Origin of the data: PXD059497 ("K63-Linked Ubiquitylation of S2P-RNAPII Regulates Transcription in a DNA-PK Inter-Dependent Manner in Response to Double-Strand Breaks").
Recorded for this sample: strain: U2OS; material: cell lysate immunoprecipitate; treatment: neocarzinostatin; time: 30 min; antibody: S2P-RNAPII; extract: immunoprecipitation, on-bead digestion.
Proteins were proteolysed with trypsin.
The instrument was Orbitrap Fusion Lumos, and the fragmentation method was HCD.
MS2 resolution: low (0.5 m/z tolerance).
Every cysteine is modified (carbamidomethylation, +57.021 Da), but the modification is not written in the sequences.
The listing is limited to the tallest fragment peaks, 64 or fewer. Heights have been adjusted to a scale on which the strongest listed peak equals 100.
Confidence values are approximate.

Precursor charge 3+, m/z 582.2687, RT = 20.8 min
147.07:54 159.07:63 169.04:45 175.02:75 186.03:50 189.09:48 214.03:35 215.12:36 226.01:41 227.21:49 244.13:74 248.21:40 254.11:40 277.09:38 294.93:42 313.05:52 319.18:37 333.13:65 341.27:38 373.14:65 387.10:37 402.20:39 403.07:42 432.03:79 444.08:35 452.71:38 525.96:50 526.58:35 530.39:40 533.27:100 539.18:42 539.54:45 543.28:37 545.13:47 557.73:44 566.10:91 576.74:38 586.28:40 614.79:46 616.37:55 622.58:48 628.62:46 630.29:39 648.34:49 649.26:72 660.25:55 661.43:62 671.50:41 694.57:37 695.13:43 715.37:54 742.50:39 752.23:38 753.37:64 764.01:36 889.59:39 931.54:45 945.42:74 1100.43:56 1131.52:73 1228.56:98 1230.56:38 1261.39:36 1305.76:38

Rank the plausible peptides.
- IKDCPWYDRGFCK, 95%

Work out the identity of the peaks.
- y1, 147.07
- W immonium, 159.07
- y9²⁺, 614.79
- y10²⁺, 695.13
- y11²⁺, 752.23
- y7, 945.42
- y8, 1131.52
- y9, 1228.56